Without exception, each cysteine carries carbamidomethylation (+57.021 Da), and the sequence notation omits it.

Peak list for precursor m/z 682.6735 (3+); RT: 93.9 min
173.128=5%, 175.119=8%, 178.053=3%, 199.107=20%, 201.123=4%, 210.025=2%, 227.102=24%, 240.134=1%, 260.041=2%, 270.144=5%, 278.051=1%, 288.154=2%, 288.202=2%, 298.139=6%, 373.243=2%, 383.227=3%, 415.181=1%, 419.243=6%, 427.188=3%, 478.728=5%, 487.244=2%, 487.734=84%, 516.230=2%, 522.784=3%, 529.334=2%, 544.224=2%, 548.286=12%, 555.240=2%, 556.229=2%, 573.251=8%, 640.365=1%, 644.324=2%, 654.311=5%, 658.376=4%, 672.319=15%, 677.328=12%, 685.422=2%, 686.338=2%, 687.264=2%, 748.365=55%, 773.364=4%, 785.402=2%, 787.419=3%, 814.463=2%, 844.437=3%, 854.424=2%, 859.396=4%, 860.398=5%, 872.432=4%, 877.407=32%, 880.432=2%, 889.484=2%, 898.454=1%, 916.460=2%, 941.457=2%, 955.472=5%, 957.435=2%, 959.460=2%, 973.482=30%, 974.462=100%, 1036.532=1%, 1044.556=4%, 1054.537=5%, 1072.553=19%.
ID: LSSIKEEEGVPEAEEMIR
Estimated confidence: very high
Taxon: Pseudomonas aeruginosa
Order taken from the database: L1-S2, I4-K5
Annotated peaks: a2 (173.128) | y1 (175.119) | int PE-CO (199.107) | b2 (201.123) | int PE (227.102) | b3-H2O (270.144) | b3 (288.154) | y2 (288.202) | int PEA (298.139) | b4-H2O (383.227) | int EEGV (415.181) | y3 (419.243) | b9-NH3^2+ (478.728) | b9^2+ (487.244) | y8^2+ (487.734) | int KEEE (516.230) | b5 (529.334) | y4 (548.286) | int PEAEE (556.229) | b6-H2O (640.365) | b6 (658.376) | y5 (677.328) | int PEAEEM (687.264) | y6 (748.365) | b7 (787.419) | y7-H2O (859.396) | y7 (877.407) | b8-H2O (898.454) | b8 (916.460) | b9-H2O (955.472) | y8-NH3 (957.435) | b9 (973.482) | y8 (974.462) | a10 (1044.556) | b10-H2O (1054.537) | b10 (1072.553)

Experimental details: This sample is of Pseudomonas aeruginosa PAO1 origin. The study asks how Pseudomonas aeruginosa changes its proteome when it senses siderophores made by other microbes (xenosiderophores). PAO1 was grown under iron starvation with or without different xenosiderophores, and cell lysates were analysed by shotgun proteomics in biological triplicates. The sample: strain: PAO1; material: cell lysate; medium: iron-starvation medium. Proteolytic enzyme: trypsin. Instrument | Q Exactive.